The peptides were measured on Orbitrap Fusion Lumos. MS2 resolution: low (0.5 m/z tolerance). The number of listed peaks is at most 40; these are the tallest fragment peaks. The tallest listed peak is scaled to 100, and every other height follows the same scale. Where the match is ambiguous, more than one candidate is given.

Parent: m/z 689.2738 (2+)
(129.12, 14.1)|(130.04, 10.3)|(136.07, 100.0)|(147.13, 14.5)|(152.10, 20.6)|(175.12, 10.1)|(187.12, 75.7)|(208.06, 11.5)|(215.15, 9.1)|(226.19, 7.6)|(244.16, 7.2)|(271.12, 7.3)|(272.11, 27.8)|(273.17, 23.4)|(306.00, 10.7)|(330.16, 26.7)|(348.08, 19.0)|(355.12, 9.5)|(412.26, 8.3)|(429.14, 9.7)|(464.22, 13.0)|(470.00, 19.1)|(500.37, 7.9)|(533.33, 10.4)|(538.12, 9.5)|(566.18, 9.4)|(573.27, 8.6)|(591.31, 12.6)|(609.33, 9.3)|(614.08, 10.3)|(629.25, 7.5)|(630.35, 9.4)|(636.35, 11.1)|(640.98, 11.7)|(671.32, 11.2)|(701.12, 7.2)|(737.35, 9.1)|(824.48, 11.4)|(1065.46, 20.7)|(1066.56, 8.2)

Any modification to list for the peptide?
Yes. Modification entry: phosphorylation on S4.

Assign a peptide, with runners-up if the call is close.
{"TLGS(+79.97)DSTGDTSEK": "high", "TLGSDS(+79.97)TGDTSEK": "very low"}
Same sequence; the site is what is uncertain.

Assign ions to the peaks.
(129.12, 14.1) y1-H2O|(130.04, 10.3) n/a|(136.07, 100.0) n/a|(147.13, 14.5) y1|(152.10, 20.6) n/a|(175.12, 10.1) n/a|(187.12, 75.7) a2|(208.06, 11.5) n/a|(215.15, 9.1) b2|(226.19, 7.6) n/a|(244.16, 7.2) a3|(271.12, 7.3) n/a|(272.11, 27.8) b3|(273.17, 23.4) n/a|(306.00, 10.7) n/a|(330.16, 26.7) n/a|(348.08, 19.0) n/a|(355.12, 9.5) n/a|(412.26, 8.3) n/a|(429.14, 9.7) n/a|(464.22, 13.0) y4|(470.00, 19.1) n/a|(500.37, 7.9) n/a|(533.33, 10.4) y11-H3PO4²⁺|(538.12, 9.5) n/a|(566.18, 9.4) n/a|(573.27, 8.6) n/a|(591.31, 12.6) n/a|(609.33, 9.3) n/a|(614.08, 10.3) n/a|(629.25, 7.5) n/a|(630.35, 9.4) n/a|(636.35, 11.1) y6|(640.98, 11.7) n/a|(671.32, 11.2) n/a|(701.12, 7.2) b8-H3PO4|(737.35, 9.1) y7|(824.48, 11.4) y8|(1065.46, 20.7) y11-H3PO4|(1066.56, 8.2) y11-H3PO4 isotope

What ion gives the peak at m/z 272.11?
m/z 272.11 is labelled b3, which refers to the first 3 residues (TLG), charge 1+.

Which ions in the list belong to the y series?
y1, y4, y6, y7 and y8.

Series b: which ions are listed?
b2 and b3.